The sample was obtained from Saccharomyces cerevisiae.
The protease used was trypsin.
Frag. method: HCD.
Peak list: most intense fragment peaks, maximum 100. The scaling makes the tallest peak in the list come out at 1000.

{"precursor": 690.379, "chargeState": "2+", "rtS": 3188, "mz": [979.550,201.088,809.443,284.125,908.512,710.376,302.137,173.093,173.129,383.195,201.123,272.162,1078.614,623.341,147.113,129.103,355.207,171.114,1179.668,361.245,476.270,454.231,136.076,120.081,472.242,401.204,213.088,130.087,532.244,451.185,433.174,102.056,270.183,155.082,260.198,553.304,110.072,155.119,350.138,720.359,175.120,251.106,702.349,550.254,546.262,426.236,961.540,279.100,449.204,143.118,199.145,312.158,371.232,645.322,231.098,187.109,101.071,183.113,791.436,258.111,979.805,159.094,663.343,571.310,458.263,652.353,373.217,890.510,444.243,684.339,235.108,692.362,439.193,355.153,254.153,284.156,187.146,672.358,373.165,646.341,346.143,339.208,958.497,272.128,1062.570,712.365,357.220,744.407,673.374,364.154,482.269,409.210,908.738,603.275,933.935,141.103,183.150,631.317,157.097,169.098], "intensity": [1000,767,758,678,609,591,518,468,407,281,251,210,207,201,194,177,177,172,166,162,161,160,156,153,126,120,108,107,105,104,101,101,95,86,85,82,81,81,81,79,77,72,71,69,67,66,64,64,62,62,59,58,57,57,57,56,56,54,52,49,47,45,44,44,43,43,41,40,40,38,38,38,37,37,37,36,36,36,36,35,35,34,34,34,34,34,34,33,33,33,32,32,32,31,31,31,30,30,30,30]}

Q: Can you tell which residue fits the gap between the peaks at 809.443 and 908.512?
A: The two peaks differ by 99.069; this matches valine (V), residue mass 99.068.

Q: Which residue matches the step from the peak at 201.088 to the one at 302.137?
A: Gap: 101.049 | Match: threonine (T) | Residue mass: 101.048

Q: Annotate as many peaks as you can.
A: 147.113 y1, 260.198 y2, 361.245 y3, 476.270 y4, 623.341 y5, 710.376 y6, 809.443 y7, 908.512 y8, 979.550 y9, 1078.614 y10, 1179.668 y11, 201.088 b2, 302.137 b3, 401.204 b4, 472.242 b5, 571.310 b6, 129.103 y1-H2O, 130.087 y1-NH3, 458.263 y4-H2O, 692.362 y6-H2O, 791.436 y7-H2O, 961.540 y9-H2O, 646.341 y12-NH3²⁺, 284.125 b3-H2O, 383.195 b4-H2O, 454.231 b5-H2O, 553.304 b6-H2O, 173.093 a2, 143.118 int. VA-CO, 169.098 int. VS-H2O, 171.114 int. VA, 173.129 int. TV-CO, 183.113 int. TV-H2O, 187.109 int. VS, 199.145 int. VV, 201.123 int. TV, 213.088 int. ET-H2O, 231.098 int. ET, 235.108 int. SF, 254.153 int. TVA-H2O, 270.183 int. VAV, 272.162 int. TVA, 346.143 int. FDT-H2O, 350.138 int. SFD, 364.154 int. FDT, 371.232 int. TVAV, 449.204 int. VSFD, 451.185 int. SFDT, 102.056 immonium E, 120.081 immonium F

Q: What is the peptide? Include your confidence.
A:
1. AETVAVVSFDTIK: high, 99%

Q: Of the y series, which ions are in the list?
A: y1, y2, y3, y4, y5, y6, y7, y8, y9, y10 and y11.